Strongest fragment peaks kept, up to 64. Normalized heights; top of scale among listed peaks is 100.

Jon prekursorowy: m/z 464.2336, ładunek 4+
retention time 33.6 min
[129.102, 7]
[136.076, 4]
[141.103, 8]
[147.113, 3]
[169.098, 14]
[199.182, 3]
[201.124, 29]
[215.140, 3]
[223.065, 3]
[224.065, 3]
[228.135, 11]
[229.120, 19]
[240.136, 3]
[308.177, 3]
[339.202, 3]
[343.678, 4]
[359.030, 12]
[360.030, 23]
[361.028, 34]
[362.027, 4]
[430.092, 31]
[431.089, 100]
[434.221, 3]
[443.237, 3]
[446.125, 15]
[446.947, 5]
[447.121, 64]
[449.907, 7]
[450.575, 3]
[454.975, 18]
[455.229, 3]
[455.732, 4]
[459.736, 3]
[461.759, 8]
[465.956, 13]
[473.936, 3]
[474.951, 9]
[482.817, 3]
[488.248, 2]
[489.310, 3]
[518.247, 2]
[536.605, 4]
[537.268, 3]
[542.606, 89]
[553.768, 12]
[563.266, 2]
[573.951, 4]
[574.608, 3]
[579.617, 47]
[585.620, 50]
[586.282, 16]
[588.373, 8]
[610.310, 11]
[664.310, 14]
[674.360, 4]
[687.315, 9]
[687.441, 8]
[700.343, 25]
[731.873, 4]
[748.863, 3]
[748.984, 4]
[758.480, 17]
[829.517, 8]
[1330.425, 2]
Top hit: VEYDKLANEKTEMQR, confident, 99%
Modifications: none
Elemental formula: C78H128N22O28S
Monoisotopic mass: 1852.8989 Da
Precursor error: +3.4 ppm
Share of listed intensity explained: 30%
Backbone bonds with an ion: 10 of 14
Source protein: Transducin-like enhancer protein 3 (TLE3, Q04726)
Labelled peaks: 136.076 (imm. Y), 201.124 (a2), 229.120 (b2), 434.221 (y3), 449.907 (y11^3+), 459.736 (precursor-18^4+), 488.248 (y12^3+), 518.247 (y8^2+), 542.606 (y13^3+), 553.768 (y9^2+), 563.266 (y4), 585.620 (y14^3+), 610.310 (y10^2+), 664.310 (y5), 674.360 (y11^2+), 731.873 (y12^2+)

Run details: Sample species: Homo sapiens. The proteins were cleaved with trypsin. Fragmentation: HCD.